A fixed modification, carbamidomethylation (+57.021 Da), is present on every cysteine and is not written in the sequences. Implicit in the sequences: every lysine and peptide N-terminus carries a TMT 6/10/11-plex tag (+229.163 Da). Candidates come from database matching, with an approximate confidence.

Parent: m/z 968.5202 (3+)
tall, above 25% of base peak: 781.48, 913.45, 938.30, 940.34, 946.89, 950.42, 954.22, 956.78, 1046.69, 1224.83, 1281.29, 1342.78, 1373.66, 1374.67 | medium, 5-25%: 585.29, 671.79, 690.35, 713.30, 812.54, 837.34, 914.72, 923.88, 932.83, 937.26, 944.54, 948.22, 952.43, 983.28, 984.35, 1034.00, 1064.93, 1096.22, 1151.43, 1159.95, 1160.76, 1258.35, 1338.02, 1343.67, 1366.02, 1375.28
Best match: LLEQVQACFSRPPSVVVSCAGITR - 90%
Formula: C123[13C]4H212N35[15N]O37S2; Matched intensity: 47%
Peak assignments:
585.29,b3
671.79,y13 2+
713.30,b4
781.48,b11 2+
812.54,b5
940.34,b6
944.54,y9-H2O
946.89,y17 2+
1046.69,y19 2+
1096.22,y20 2+
1159.95,y21 2+
1224.83,y22 2+
1258.35,b21 2+
1281.29,y23 2+
1342.78,y13
1343.67,y13 13C

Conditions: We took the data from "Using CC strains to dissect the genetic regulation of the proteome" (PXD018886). Sample source (organism): Mus musculus. Experimental condition: material: liver; strain: Collaborative Cross inbred strains (mixed); mixed: 10 Collaborative Cross mice of both sexes plus pooled reference channel. The peptides come from proteins digested with trypsin. Instrument: Orbitrap Fusion Lumos (fragmentation by CID). Fragment masses are of low resolution, good to about 0.5 m/z.